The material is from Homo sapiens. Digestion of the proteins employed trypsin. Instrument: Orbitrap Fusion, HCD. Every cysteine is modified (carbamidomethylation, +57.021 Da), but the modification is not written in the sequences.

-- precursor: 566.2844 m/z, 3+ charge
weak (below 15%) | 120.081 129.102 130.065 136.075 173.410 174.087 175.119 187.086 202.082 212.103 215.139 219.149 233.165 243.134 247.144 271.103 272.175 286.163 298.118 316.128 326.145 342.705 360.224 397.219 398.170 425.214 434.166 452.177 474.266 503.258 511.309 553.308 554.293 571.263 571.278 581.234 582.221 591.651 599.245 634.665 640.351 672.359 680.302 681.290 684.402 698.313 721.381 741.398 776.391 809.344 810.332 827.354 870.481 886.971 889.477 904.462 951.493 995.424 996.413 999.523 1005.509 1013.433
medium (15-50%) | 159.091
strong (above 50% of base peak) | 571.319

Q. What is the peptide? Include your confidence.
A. NSSYFVEWIPNNVK
Match probability: 0.99
Not ruled out: none in contention

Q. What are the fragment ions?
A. [(120.081, "imm. F"), (129.102, "y1-18"), (136.075, "imm. Y"), (159.091, "imm. W"), (174.087, "a2"), (202.082, "b2"), (212.103, "int PN"), (271.103, "b3-18"), (286.163, "y5(2+)"), (298.118, "int EW-18"), (316.128, "int EW"), (326.145, "int PNN"), (342.705, "y6(2+)"), (360.224, "y3"), (398.170, "int SYF"), (425.214, "int PNNV"), (434.166, "b4-18"), (452.177, "b4"), (474.266, "y4"), (554.293, "y5-17"), (571.319, "y5"), (581.234, "b5-18"), (582.221, "b5-17"), (599.245, "b5"), (680.302, "b6-18"), (681.290, "b6-17"), (684.402, "y6"), (698.313, "b6"), (809.344, "b7-18"), (810.332, "b7-17"), (827.354, "b7"), (870.481, "y7"), (995.424, "b8-18"), (996.413, "b8-17"), (999.523, "y8"), (1013.433, "b8")]
Probably co-isolated: VFLENVIRDAVTYTEHAKR, charge 4, m/z 566.06; its peaks: y1 175.119, b2 247.144, y4 511.309, y5 640.351, y6 741.398, y7 904.462, y8 1005.509